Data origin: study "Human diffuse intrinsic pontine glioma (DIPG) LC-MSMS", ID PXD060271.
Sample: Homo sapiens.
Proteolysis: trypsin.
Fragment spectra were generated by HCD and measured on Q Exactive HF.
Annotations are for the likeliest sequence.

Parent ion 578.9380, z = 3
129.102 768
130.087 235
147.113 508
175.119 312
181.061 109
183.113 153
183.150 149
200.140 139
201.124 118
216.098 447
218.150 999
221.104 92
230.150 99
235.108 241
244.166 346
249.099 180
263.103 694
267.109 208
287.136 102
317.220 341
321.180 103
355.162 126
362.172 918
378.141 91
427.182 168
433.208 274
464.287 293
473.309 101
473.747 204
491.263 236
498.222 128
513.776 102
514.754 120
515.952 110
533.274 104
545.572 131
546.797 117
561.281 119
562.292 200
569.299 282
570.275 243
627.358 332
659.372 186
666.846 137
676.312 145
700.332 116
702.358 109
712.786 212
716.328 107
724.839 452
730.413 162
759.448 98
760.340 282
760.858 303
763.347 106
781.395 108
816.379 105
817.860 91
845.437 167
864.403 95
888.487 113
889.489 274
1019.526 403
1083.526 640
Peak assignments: 129.102 is y1-H2O, 130.087 is y1-NH3, 147.113 is y1, 216.098 is b2, 287.136 is b3, 321.180 is y3, 676.312 is y12++, 716.328 is y13-NH3++, 724.839 is y13++, 864.403 is y8
Interpretation: SQAPC[Propionamide]ANKDEADLSSK
How sure: unlikely